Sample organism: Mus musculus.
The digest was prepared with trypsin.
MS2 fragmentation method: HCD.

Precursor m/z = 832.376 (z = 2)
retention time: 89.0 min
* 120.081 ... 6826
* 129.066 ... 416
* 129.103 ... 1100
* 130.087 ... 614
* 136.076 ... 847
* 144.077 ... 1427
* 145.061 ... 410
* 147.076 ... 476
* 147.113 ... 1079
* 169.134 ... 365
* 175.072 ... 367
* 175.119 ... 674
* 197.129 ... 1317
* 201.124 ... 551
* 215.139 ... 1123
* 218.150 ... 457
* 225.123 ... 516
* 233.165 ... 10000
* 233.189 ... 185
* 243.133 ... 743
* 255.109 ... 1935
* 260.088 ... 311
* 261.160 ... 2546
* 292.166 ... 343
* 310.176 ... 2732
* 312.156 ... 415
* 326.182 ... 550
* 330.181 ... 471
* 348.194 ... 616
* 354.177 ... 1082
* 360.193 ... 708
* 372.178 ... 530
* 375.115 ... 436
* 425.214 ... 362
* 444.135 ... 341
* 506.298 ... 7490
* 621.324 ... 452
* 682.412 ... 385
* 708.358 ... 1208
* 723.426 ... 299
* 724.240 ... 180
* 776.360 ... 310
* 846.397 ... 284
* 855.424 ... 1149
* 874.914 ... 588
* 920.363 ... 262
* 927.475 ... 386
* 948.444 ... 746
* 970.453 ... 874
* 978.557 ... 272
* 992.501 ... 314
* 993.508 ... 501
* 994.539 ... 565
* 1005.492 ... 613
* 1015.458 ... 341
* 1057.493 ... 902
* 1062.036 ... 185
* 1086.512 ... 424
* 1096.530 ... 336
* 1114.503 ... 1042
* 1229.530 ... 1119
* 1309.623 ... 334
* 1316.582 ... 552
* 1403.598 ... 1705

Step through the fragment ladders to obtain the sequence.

Precursor at m/z 832.376 and 2+, hence neutral mass 1662.737 Da.

y ions: C-terminus first, starting mass water plus a proton (19.018):
y1 147.113: +128.095 = K
y2 310.176: +163.063 = Y
y4 506.298: +196.122 = a gap, perhaps P + V
y5 621.324: +115.026 = D
y6 708.358: +87.034 = S
y7 855.424: +147.066 = F
y8 970.453: +115.029 = D
y9 1057.493: +87.040 = S
y10 1114.503: +57.010 = G
y11 1229.530: +115.027 = tentatively D
y13 1403.598: +174.068 = tentatively S + S
Last y ion to MH+: 260.15 = a gap, perhaps F + L/I

For the b series, read from the N-terminus and start from a proton (1.007):
b2 261.160: +260.153 = a gap, perhaps F + L/I
b3 348.194: +87.034 = S

Given the precursor mass, the b ion at 348.194 and the y ion at 1229.530 break bonds that are 87.03 apart: S

Reading, N- to C-terminus: [260.153]SS[115.027]GSDFSD[196.122]YK (unresolved stretches are given as masses).

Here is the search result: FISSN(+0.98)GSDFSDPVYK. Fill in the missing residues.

260.153 = FI (calculated 260.152)
115.027 = N(+0.98) (calculated 115.027)
196.122 = PV (calculated 196.121)
Total: 1662.741 Da calculated, 1662.737 Da from the precursor.

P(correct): 99%
What each peak is:
ion	m/z
immonium F	120.081
y1-H2O+	129.103
y1-NH3+	130.087
immonium Y	136.076
int GS	145.061
int SS-CO	147.076
y1+	147.113
int PV-CO	169.134
int SS	175.072
int PV	197.129
int IS	201.124
a2+	233.165
int SN(+0.98)G	260.088
b2+	261.160
y2-H2O+	292.166
y2+	310.176
int DPV	312.156
b3-H2O+	330.181
b3+	348.194
int PVY	360.193
int N(+0.98)GSD	375.115
y4+	506.298
y5+	621.324
y6+	708.358
y7+	855.424
y8+	970.453
y9+	1057.493
y10+	1114.503
y11+	1229.530
y13+	1403.598